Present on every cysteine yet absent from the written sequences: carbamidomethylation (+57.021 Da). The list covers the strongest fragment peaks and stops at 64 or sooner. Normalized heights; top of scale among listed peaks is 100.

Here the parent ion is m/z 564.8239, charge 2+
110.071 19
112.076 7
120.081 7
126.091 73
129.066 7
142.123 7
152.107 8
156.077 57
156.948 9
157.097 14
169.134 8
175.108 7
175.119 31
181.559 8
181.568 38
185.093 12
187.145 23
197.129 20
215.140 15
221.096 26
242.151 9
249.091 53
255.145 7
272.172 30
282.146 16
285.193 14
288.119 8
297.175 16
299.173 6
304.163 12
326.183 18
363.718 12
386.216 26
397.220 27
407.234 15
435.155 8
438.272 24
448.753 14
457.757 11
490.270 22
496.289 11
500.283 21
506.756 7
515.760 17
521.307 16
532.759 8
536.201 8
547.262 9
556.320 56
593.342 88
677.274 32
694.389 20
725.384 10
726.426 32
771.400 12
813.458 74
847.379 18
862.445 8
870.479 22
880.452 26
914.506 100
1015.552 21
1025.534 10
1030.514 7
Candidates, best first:
  LTTSK(+42.01)K(+42.01)NPR: fairly high
Molecular formula: C48H85N15O16 | Calculated monoisotopic mass: 1127.6299 Da | Bonds covered: 8 of 8 | Protein's organism: Saccharomyces cerevisiae
Peak annotations: y1 at 175.12, y2 at 272.17, y3 at 386.22, y4 at 556.32, y5 at 726.43, y5^2 at 363.72, y6 at 813.46, y6^2 at 407.23, y7 at 914.51, y7^2 at 457.76, y8 at 1015.55, b2 at 215.14, y2-NH3 at 255.15, y7-H2O^2 at 448.75, b2-H2O at 197.13, a2 at 187.15, imm. K(ac)-NH3 at 126.09

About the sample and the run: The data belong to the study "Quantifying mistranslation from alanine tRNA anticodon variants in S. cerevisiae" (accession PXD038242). The sample under study is from Saccharomyces cerevisiae. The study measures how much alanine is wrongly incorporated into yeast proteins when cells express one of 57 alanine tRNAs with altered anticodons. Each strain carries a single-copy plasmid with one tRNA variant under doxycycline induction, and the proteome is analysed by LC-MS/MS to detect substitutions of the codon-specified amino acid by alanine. The sample: material: cells; medium: medium lacking leucine and uracil. The protein sample was treated with trypsin for digestion. Acquired on Orbitrap Eclipse with HCD.